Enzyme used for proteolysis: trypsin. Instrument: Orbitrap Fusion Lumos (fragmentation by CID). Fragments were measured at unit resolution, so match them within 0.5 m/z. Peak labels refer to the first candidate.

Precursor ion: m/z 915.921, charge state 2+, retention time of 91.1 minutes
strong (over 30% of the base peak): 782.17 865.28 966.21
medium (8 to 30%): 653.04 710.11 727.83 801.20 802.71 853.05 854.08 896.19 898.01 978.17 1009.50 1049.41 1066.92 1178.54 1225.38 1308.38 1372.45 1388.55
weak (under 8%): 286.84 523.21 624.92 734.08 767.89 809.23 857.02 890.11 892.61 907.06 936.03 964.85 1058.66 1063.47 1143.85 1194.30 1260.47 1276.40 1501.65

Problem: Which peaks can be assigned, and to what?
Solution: 523.21 (y4); 865.28 (y7 +PMN); 978.17 (y8 +L); 1049.41 (y9 +A); 1178.54 (y10 +E); 1372.45 (y12 +GH); 653.04 (b5); 782.17 (b6 +E); 853.05 (b7 +A); 966.21 (b8 +L); 1063.47 (b9 +P); 1194.30 (b10 +M); 1308.38 (b11 +N); 624.92 (a5); 854.08 (b7 iso1)

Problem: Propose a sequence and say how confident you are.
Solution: C[+125.0477]MVGHEALPMNFTQK
ID confidence: very high
Close rivals: none in contention